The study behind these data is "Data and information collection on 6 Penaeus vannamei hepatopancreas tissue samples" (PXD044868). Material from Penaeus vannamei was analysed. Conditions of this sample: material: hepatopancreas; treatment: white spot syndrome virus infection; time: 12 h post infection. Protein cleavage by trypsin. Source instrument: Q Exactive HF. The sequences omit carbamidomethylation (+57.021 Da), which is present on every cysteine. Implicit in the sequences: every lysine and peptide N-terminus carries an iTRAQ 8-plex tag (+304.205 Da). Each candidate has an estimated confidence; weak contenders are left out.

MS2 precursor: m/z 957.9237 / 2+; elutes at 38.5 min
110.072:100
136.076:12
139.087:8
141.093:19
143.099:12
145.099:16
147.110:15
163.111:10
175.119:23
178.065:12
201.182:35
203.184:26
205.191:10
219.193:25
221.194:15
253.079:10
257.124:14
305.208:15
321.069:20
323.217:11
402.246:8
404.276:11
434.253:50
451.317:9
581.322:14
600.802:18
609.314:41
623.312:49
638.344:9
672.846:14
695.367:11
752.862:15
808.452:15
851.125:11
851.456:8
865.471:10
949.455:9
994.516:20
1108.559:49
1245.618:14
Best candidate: EFGGLGENHVCCTM (prob. 99%)
Modified residues: only the fixed ones | Chemical formula: C72[13C]7H123N22[15N]O26S3 | Theoretical neutral mass: 1913.8377 Da | Mass error: -2.5 ppm | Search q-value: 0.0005 | Protein: Acyl-CoA dehydrogenase (C7M84_017933, A0A423SIW9) | Observed mass: 1913.833 Da | Cleavage: one end was not made by the enzyme
Fragment matches: imm. H at 110.072, int(CC) at 321.069, b1 at 434.253, b2 at 581.322, b9^2+ at 623.312, b3 at 638.344, b10^2+ at 672.846, b4 at 695.367, b11^2+ at 752.862, b5 at 808.452, b6 at 865.471, b7 at 994.516, b8 at 1108.559, b9 at 1245.618